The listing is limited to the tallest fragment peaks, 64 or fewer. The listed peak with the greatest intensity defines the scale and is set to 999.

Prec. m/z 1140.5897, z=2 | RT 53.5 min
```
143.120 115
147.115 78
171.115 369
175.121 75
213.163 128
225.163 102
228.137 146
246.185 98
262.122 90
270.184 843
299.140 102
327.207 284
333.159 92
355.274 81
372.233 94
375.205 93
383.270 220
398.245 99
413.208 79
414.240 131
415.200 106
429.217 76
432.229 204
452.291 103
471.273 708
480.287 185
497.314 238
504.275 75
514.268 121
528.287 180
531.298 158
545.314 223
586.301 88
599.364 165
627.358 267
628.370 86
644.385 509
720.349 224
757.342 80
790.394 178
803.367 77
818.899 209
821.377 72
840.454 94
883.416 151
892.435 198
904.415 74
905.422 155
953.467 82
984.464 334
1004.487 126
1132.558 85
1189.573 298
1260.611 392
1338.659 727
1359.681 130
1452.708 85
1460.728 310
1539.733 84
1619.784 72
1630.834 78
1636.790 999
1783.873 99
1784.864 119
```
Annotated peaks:
147.115  y1 +K
246.185  y2 +V
504.275  y4 +EE
720.349  y6 +SE
883.416  y7 +Y
984.464  y8 +T
1338.659  y12
1452.708  y13 +N
1539.733  y14 +S
1636.790  y15 +P
818.899  y15²⁺
1783.873  y16 +F
892.435  y16²⁺
171.115  b2 +AV
270.184  b3 +V
383.270  b4 +L
497.314  b5 +N
644.385  b6 +F
480.287  b5-NH3
627.358  b6-NH3
1630.834  b16-NH3
143.120  a2
355.274  a4
213.163  internal-VL
228.137  internal-LN
262.122  internal-NF
299.140  internal-PSN
327.207  internal-VLN
375.205  internal-LNF
1784.864  y16 13C
Matches: {"AVVLNFPSNPTGVTYSEEEVK": "secure"}
Modified residues: none
Cleavages seen: 14 of 20
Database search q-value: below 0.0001
Observed mass: 2279.165 Da

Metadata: Sample conditions: material: bacterial cells; medium: meat simulation medium; time: exponential growth phase. Digestion: trypsin. Instrument = Q Exactive HF-X; fragmentation = HCD.